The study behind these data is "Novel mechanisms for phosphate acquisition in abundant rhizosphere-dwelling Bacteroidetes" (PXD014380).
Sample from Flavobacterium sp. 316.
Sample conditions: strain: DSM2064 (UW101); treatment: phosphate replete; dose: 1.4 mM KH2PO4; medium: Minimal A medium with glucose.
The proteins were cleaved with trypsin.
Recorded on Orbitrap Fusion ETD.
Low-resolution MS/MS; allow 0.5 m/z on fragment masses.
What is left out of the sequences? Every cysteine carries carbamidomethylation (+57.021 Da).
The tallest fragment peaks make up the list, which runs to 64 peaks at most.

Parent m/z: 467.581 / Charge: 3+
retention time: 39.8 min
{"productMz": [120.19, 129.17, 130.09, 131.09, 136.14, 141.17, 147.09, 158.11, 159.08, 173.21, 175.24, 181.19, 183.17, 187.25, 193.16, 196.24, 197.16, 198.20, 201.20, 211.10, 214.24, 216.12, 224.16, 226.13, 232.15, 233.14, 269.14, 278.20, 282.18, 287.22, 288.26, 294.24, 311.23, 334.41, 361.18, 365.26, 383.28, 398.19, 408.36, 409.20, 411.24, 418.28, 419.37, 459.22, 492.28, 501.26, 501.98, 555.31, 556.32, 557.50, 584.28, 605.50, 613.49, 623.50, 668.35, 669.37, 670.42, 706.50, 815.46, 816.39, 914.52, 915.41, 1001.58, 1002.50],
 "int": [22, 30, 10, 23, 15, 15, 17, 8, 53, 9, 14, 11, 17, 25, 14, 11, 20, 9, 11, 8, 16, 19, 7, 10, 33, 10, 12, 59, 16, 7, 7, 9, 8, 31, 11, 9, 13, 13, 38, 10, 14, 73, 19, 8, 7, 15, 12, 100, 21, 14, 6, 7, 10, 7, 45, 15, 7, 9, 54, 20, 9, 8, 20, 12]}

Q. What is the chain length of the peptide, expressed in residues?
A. 13 residues.

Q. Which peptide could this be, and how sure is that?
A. ASQLSVFLHGEGR (confidence 0.99)

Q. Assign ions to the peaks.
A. 120.19 = Imm-F; 131.09 = a2; 141.17 = b2-H2O; 158.11 = y1-NH3; 159.08 = b2; 175.24 = y1; 181.19 = y3++; 232.15 = y2; 269.14 = b3-H2O; 278.20 = y5++; 287.22 = b3; 334.41 = y6++ or y9+++; 361.18 = y3; 383.28 = b4-NH3; 408.36 = y7++; 418.28 = y4; 419.37 = y4 iso1; 501.26 = y9++; 555.31 = y5; 556.32 = y5 iso1; 668.35 = y6; 669.37 = y6 iso1; 815.46 = y7; 816.39 = y7 iso1; 914.52 = y8; 1001.58 = y9; 1002.50 = y9 iso1